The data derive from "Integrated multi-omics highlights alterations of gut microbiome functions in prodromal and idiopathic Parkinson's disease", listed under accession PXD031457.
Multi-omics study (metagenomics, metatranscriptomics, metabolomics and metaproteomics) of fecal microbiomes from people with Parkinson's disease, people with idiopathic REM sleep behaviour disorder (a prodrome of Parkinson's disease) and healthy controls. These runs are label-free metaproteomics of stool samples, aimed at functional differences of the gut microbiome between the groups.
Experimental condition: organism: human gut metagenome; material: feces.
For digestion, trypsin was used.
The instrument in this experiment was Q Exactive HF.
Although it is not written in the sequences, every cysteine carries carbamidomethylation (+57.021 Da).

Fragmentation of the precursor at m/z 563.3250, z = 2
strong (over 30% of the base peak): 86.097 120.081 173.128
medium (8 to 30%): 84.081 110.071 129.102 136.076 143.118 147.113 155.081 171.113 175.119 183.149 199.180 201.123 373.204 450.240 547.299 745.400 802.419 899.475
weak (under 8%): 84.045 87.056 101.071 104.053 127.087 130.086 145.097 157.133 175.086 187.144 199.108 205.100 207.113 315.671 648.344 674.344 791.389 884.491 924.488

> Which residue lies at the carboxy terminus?
Arginine, R.

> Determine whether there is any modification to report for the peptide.
None.

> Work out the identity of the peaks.
mz,ion
175.119,y1 +R
450.240,y3 +QF
547.299,y4 +P
648.344,y5 +T
745.400,y6 +P
373.204,y6++
802.419,y7 +G
899.475,y8 +P
315.671,y5-H2O++
199.180,a2
127.087,internal PG-CO
155.081,internal PG
171.113,internal PT-CO
199.108,internal PT
84.045,imm Q-NH3
86.097,imm L/I
101.071,imm Q
120.081,imm F

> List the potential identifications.
LIPGPTPQFR
Probability correct: 0.99
Runners-up: n/a

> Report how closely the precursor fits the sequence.
A theoretical m/z of 563.3244 puts the error at +1.1 ppm.